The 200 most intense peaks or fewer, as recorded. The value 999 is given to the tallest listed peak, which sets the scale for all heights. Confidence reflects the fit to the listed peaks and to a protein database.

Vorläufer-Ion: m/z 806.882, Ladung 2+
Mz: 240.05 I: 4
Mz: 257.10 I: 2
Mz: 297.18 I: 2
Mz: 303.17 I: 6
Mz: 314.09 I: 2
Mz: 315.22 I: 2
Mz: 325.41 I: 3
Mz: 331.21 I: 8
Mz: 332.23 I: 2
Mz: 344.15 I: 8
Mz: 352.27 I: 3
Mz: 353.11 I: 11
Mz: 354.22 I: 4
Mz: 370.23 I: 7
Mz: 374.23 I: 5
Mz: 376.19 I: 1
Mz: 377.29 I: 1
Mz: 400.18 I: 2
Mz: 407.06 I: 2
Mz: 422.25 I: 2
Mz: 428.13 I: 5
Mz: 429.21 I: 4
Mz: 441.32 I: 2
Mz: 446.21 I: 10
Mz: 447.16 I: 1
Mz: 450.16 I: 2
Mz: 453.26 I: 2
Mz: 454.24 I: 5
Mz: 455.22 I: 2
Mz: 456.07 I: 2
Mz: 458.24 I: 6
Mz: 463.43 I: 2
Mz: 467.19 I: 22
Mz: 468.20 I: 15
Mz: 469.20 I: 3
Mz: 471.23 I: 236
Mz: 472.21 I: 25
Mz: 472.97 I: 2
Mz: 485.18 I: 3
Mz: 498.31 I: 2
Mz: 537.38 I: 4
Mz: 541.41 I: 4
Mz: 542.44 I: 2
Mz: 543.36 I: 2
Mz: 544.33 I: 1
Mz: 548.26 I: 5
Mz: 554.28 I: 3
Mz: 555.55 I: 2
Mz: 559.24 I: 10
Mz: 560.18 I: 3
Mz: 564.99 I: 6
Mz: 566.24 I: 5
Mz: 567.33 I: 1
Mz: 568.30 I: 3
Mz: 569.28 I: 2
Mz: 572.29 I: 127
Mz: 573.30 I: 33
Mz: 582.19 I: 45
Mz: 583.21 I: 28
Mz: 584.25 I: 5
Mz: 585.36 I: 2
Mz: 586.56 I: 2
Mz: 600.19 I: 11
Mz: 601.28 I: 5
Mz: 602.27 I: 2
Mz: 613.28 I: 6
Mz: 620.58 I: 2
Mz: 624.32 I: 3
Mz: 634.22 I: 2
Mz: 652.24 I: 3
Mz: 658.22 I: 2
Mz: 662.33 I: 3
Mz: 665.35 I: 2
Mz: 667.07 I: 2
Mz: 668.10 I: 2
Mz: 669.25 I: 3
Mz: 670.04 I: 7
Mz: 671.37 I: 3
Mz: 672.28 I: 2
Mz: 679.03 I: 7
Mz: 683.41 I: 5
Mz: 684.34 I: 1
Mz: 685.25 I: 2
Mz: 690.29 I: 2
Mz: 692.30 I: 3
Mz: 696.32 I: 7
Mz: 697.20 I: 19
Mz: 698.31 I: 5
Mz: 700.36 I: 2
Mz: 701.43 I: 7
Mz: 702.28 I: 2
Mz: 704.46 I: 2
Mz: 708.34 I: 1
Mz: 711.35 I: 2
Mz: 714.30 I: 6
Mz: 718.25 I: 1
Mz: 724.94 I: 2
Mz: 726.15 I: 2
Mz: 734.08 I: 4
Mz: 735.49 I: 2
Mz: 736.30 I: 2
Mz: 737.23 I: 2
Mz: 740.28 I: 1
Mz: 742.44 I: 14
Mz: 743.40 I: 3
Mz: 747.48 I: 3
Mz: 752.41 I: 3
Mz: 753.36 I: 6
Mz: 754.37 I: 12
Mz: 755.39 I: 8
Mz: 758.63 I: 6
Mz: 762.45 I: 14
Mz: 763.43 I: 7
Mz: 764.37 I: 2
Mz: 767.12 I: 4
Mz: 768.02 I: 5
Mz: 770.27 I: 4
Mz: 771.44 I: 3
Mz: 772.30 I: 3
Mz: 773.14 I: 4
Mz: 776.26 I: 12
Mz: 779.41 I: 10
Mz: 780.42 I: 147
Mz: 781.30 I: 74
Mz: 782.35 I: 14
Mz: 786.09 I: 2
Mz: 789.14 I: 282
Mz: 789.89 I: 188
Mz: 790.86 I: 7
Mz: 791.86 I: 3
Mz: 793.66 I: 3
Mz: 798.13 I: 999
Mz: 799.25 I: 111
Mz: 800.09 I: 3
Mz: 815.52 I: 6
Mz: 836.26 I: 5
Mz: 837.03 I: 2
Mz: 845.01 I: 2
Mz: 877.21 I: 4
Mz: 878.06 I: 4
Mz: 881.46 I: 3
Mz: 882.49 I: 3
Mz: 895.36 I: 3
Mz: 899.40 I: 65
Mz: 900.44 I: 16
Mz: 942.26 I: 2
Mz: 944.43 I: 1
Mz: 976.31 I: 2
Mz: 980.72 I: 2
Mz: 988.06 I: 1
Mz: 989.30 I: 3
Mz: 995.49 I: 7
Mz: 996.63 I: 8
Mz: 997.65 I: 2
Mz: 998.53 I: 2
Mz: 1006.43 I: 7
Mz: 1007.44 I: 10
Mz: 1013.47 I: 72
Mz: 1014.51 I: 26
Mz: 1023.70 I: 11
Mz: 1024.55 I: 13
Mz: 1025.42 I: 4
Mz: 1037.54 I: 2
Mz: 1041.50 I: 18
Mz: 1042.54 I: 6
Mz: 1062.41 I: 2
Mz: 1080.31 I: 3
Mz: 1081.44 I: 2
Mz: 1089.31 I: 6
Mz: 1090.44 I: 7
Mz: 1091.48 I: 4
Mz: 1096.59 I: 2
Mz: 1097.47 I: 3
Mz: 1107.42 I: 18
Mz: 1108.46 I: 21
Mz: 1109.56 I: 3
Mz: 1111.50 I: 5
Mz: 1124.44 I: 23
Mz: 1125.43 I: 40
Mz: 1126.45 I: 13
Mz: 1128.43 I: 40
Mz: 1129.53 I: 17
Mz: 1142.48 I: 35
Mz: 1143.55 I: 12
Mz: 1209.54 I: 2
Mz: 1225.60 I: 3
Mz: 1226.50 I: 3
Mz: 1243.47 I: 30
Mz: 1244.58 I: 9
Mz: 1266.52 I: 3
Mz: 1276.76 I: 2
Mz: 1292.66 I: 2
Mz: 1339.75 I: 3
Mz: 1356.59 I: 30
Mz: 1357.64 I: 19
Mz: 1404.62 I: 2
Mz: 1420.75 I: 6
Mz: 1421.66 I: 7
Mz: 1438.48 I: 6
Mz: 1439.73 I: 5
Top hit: QQLDDNTPETPAQR
Estimated probability: 99%
Other possibilities: none close
PTMs: none | Calculated mass: 1611.7489 Da | Explained intensity: 59% | Bond coverage: 7 of 13 | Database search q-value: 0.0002 | Source protein: UPF0603 protein Rv2345 (Rv2345, P9WFJ5) | Location: 272-285 | Organism: Mycobacterium tuberculosis | Neutral mass: 1611.749 Da
What each peak is: {"471.23": "y4", "572.29": "y5", "899.40": "y8", "1013.47": "y9", "1128.43": "y10", "1243.47": "y11", "1356.59": "y12", "1142.48": "b10", "780.42": "y7-H2O", "467.19": "b4-H2O", "582.19": "b5-H2O", "1124.44": "b10-H2O", "1125.43": "b10-NH3", "798.13": "precursor-H2O++", "472.21": "y4 13C", "573.30": "y5 13C", "900.44": "y8 13C", "1014.51": "y9 13C", "1126.45": "b10-NH3 13C", "1129.53": "y10 13C", "1143.55": "b10 13C", "1244.58": "y11 13C", "1357.64": "y12 13C"}

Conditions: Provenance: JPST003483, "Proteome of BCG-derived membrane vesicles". Biological source: Mycobacterium tuberculosis variant bovis BCG. The proteomes of membrane vesicles (extracellular vesicles) from Mycobacterium bovis BCG were compared between two culture conditions: static culture in Sauton's medium, used for vaccine production, and planktonic culture in Mueller-Hinton II broth. Two samples came from each condition. For digestion, trypsin was used. The instrument was LTQ Orbitrap Velos Pro. Fragment masses are of low resolution, good to about 0.5 m/z.